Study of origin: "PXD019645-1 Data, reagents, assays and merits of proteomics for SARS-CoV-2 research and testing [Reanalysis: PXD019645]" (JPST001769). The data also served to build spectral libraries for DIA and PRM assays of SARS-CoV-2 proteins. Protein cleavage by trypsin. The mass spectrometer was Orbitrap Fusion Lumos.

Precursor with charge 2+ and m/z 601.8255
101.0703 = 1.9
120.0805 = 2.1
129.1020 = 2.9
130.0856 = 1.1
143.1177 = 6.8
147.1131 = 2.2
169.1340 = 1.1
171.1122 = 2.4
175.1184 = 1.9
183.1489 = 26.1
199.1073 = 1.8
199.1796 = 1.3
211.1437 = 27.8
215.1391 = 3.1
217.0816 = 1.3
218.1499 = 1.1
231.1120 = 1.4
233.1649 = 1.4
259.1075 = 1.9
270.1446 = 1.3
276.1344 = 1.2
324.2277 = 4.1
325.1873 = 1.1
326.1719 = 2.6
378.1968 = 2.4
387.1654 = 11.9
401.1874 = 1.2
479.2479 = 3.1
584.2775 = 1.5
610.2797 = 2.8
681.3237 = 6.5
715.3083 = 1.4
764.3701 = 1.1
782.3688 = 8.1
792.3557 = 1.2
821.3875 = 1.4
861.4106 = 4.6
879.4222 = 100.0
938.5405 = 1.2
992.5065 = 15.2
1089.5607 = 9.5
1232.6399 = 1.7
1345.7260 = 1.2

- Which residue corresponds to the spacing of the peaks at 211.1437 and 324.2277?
  The match is leucine or isoleucine (L/I): gap 113.0840, residue mass 113.0841.

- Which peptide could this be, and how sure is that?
  IPLPTAMTSGSK
Match confidence: near certain, 99%

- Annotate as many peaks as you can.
  147.1131  y1
378.1968  y4
479.2479  y5
610.2797  y6
681.3237  y7
782.3688  y8
879.4222  y9
992.5065  y10
1089.5607  y11
211.1437  b2
324.2277  b3
129.1020  y1-H2O
130.0856  y1-NH3
861.4106  y9-H2O
183.1489  a2
171.1122  PT-CO internal
199.1073  PT internal
270.1446  PTA internal
401.1874  PTAM internal

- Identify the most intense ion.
  That peak, m/z 879.4222, is y9: the last 9 residues (PTAMTSGSK), charge 1+.

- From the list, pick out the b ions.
  b2 and b3.

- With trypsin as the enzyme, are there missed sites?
  Missed cleavages: none.

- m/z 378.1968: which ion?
  Peak m/z 378.1968 -> y4: the last 4 residues (SGSK), charge 1+.